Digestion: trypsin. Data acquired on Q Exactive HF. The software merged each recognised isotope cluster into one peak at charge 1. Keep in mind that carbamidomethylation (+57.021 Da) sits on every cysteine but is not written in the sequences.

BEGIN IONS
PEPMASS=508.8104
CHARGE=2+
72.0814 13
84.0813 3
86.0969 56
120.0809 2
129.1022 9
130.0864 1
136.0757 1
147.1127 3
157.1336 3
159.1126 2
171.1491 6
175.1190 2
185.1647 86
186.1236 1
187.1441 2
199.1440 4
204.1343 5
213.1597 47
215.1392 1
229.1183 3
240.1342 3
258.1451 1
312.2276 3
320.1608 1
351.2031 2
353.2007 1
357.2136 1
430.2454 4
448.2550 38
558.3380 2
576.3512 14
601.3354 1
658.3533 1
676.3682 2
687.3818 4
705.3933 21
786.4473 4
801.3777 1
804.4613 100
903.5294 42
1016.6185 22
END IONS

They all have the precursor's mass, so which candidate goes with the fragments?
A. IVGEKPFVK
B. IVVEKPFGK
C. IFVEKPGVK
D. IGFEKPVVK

B
Ion types: b and y; matched: 4 for A, 11 for B, 2 for C and 2 for D.

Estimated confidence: very strong, 99%
Assigned peaks: 72.0814 immonium V; 84.0813 immonium K-17; 86.0969 immonium L/I; 120.0809 immonium F; 129.1022 y1-18; 130.0864 y1-17; 147.1127 y1; 171.1491 int VV-28; 185.1647 a2; 186.1236 y2-18; 199.1440 int VV; 204.1343 y2; 213.1597 b2; 229.1183 int VE; 240.1342 int EK-18; 258.1451 int EK; 312.2276 b3; 351.2031 y3; 353.2007 y6(2+); 357.2136 int VEK; 430.2454 y4-18; 448.2550 y4; 576.3512 y5; 687.3818 y6-18; 705.3933 y6; 786.4473 y7-18; 804.4613 y7; 903.5294 y8; 1016.6185 parent